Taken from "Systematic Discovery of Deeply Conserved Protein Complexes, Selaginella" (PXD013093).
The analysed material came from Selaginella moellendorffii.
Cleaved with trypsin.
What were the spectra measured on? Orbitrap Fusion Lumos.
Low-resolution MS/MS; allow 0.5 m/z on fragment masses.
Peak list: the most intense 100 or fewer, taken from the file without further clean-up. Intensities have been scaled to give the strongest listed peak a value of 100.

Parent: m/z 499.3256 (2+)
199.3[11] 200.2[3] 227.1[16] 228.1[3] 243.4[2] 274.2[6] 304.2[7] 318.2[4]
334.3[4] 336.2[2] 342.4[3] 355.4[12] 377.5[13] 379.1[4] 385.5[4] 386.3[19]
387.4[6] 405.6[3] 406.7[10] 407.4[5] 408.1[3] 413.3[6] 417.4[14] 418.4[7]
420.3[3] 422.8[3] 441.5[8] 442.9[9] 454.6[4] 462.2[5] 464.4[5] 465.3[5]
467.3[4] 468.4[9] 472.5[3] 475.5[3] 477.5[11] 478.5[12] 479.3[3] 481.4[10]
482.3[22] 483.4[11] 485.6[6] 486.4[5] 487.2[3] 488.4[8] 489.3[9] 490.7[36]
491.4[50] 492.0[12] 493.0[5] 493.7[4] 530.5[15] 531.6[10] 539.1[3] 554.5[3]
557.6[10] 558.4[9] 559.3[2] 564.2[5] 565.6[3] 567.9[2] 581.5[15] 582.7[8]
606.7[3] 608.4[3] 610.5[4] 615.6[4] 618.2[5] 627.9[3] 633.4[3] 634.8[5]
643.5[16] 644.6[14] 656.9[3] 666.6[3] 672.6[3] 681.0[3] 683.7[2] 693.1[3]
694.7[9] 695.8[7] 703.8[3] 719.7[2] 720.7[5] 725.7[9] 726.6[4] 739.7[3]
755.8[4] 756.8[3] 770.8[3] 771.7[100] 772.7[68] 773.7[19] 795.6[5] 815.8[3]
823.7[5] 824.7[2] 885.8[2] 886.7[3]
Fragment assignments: 304.2: y(2) +ER | 417.4: y(3) +I | 530.5: y(4) +L | 643.5: y(5) +L | 771.7: y(6) +Q | 386.3: y(6)++ | 442.9: y(7)++ +L | 355.4: b(3) +LLQ | 468.4: b(4) +L | 581.5: b(5) +L | 694.7: b(6) +I | 199.3: a(2) | 490.7: precursor-H2O++ | 582.7: b(5) iso1
Top hit: LLQLLIER
Conf.: 0.99
Modifications: none
Formula: C46H84N12O12
Calculated monoisotopic mass: 996.6332 Da
Mass error: +3.5 ppm
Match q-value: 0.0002
Precursor neutral mass: 996.637 Da
Stretches of unproven order: E7-R8